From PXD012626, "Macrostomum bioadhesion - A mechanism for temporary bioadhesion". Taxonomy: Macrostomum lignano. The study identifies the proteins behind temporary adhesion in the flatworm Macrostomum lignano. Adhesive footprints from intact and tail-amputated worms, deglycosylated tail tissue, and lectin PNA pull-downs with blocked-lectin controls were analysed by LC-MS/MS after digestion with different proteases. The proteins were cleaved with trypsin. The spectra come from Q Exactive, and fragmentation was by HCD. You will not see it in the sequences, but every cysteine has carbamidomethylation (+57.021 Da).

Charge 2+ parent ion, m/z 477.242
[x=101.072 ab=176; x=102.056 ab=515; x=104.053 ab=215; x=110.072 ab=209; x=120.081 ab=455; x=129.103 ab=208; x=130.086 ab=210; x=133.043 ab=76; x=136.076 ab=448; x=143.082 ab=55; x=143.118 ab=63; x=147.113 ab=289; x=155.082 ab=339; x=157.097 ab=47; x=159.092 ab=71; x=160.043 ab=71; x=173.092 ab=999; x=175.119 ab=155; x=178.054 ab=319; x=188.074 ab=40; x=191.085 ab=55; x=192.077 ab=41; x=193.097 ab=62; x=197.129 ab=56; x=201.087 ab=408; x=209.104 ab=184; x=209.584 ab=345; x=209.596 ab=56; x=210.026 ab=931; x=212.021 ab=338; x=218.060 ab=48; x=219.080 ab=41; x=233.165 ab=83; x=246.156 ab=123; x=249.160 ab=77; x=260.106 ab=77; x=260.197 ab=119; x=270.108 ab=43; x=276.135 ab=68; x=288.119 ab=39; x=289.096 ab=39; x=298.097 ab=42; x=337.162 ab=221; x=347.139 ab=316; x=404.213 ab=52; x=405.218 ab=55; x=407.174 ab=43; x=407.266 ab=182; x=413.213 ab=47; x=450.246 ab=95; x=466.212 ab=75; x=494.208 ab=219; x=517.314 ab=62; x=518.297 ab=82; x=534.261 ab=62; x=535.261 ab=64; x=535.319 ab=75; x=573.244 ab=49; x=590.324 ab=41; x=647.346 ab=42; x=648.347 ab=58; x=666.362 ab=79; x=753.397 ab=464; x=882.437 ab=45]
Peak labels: [(147.113, "y1 +K"), (260.197, "y2 +I"), (407.266, "y3 +F"), (535.319, "y4 +Q"), (666.362, "y5 +M"), (753.397, "y6 +S"), (882.437, "y7 +E"), (201.087, "b2 +AE"), (288.119, "b3 +S"), (129.103, "y1-H2O"), (130.086, "y1-NH3"), (517.314, "y4-H2O"), (518.297, "y4-NH3"), (270.108, "b3-H2O"), (173.092, "a2"), (347.139, "int SMQ"), (407.174, "int MQF"), (494.208, "int SMQF"), (101.072, "imm Q"), (102.056, "imm E"), (104.053, "imm M"), (120.081, "imm F")]
Peptide candidates:
  AESMQFIK (0.99)
Modifications: none | Calculated monoisotopic mass: 952.4688 Da | Explained intensity: 49% | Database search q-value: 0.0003 | Precursor neutral mass: 952.469 Da | Order taken from the database: none